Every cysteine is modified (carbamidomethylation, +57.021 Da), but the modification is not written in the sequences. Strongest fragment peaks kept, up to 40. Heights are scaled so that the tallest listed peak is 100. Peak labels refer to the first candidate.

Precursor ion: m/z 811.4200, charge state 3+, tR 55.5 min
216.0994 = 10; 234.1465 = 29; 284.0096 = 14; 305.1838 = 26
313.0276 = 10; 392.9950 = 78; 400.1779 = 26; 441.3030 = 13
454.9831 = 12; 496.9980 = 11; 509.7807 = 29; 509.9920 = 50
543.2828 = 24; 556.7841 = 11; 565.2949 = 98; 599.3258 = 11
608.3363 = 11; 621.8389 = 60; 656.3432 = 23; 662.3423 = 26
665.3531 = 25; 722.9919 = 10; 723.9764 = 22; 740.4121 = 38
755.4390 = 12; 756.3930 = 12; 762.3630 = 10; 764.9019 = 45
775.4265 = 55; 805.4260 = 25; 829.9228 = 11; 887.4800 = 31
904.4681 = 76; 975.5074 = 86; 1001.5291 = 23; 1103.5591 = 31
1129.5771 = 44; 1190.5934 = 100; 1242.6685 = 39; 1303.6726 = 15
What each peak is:
internal SQ: 216.0994
y(2): 234.1465
y(3): 305.1838
y(10)-H2O^2+: 543.2828
b(10)-NH3^2+: 556.7841
b(10)^2+: 565.2949
b(11)^2+: 621.8389
b(12)-H2O^2+: 656.3432
y(6): 662.3423
b(12)^2+: 665.3531
b(7): 740.4121
b(14)-NH3^2+: 756.3930
b(14)^2+: 764.9019
y(7): 775.4265
precursor-H2O^3+: 805.4260
b(8): 887.4800
y(8): 904.4681
y(9): 975.5074
b(9): 1001.5291
y(10): 1103.5591
b(10): 1129.5771
y(11): 1190.5934
b(11): 1242.6685
y(12): 1303.6726
Proposed peptides:
1. IGGDRLQFNQLSQAELDELASK 0.99
PTMs: none | Chemical formula: C104H170N30O37 | Theoretical neutral mass: 2431.2343 Da | Species: Homo sapiens | Observed mass: 2431.238 Da | Residues the ladder does not order: I1-Q7, D17-L19, S21-K22

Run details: Sample: Homo sapiens. Precursors were fragmented using HCD.